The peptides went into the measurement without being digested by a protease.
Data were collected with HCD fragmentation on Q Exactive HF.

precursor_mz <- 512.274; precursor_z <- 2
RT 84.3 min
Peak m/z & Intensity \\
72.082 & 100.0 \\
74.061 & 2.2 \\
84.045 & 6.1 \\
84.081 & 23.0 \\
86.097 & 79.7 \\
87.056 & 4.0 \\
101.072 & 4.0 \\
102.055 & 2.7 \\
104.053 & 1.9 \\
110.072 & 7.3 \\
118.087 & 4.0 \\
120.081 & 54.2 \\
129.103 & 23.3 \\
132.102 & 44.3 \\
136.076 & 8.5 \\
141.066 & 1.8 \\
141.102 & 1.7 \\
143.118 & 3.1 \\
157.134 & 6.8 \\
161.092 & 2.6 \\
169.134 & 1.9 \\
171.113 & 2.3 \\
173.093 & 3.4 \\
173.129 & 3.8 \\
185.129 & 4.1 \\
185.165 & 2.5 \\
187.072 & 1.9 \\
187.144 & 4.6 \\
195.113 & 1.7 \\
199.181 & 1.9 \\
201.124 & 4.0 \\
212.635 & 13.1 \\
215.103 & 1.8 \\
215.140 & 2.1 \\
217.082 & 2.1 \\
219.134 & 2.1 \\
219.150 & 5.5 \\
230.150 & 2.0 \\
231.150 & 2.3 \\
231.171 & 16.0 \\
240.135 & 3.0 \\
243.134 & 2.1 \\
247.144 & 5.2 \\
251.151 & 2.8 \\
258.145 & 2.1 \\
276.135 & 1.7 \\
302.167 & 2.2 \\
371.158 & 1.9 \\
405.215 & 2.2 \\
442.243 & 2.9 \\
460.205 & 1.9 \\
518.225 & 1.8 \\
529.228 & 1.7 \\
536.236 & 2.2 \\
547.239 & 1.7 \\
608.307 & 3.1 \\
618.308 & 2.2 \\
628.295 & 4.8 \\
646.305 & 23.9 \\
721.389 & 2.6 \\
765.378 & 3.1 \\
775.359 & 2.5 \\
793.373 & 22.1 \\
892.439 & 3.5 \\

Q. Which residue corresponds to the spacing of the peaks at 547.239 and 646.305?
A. The match is valine (V): gap 99.066, residue mass 99.068.

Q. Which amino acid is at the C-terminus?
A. Residue: leucine or isoleucine (L/I).

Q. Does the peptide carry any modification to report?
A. No, there is none to report.

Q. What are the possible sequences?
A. KESDSVFVL
Assignment confidence: very strong
Lower-ranked matches: n/a

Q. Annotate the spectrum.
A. 132.102 y1 | 231.171 y2 | 258.145 b2 | 460.205 b4 | 547.239 b5 | 646.305 b6 | 793.373 b7 | 892.439 b8 | 240.135 b2-H2O | 529.228 b5-H2O | 628.295 b6-H2O | 775.359 b7-H2O | 230.150 a2 | 618.308 a6 | 765.378 a7 | 217.082 internal ES | 219.150 internal VF-CO | 247.144 internal VF | 72.082 imm V | 84.045 imm E-H2O | 84.081 imm K-NH3 | 86.097 imm L/I | 102.055 imm E | 120.081 imm F

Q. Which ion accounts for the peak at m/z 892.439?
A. You are looking at b8 at m/z 892.439, which corresponds to the first 8 residues (KESDSVFV), charge 1+.

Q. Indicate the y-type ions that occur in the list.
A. y1 and y2.